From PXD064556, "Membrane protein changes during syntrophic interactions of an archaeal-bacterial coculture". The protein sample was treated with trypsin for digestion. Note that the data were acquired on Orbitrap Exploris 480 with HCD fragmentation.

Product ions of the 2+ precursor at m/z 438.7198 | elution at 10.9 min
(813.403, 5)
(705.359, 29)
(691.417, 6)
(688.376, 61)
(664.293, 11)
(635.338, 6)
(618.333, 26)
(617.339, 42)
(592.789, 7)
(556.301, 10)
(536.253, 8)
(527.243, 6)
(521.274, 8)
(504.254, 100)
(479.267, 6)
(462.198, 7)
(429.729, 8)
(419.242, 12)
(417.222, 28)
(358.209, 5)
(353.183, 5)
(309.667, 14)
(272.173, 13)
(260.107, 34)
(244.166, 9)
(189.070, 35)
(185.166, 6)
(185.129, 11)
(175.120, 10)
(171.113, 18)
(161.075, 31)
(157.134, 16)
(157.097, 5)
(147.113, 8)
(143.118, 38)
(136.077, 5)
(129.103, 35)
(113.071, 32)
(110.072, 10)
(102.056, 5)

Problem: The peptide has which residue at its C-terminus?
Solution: Arginine (R)

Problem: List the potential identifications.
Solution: GMALSGGQR
Reliability: strong

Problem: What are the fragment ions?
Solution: {"y1": 175.120, "y4": 417.222, "y5": 504.254, "y6": 617.339, "y7": 688.376, "b2": 189.070, "b3": 260.107, "a2": 161.075, "int. AL-CO": 157.134, "int. AL": 185.129}

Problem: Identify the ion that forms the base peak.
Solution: The m/z 504.254 peak is y5, meaning the last 5 residues (SGGQR), charge 1+.

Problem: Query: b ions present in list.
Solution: b2 and b3.